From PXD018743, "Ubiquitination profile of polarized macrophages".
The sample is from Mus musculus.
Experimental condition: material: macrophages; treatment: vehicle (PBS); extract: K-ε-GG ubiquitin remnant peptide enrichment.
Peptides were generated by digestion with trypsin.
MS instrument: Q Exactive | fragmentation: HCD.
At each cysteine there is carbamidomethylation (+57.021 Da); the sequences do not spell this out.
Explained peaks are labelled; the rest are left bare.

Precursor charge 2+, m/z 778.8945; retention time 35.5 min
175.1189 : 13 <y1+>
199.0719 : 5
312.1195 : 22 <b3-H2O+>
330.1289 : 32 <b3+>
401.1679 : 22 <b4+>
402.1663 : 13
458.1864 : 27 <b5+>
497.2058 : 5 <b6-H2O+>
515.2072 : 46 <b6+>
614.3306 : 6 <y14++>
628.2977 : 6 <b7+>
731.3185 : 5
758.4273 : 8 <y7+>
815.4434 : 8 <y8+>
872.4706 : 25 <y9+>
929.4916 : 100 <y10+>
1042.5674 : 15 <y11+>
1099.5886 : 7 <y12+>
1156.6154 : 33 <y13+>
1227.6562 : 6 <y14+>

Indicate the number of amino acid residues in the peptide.
17 amino acid residues.

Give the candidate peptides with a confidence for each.
[+42.0106]-ASEAGGIGGGGGGGK[+114.0429]IR, 0.99

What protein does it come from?
Nuclear pore complex protein Nup153 (Nup153, E9Q3G8), residues 2 to 18.

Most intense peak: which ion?
The ion at m/z 929.4916 is y10+, corresponding to the last 10 residues (GGGGGGGKIR), charge 1+.

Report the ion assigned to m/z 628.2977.
The ion observed at m/z 628.2977 is b7+. It represents the first 7 residues (ASEAGGI), charge 1+.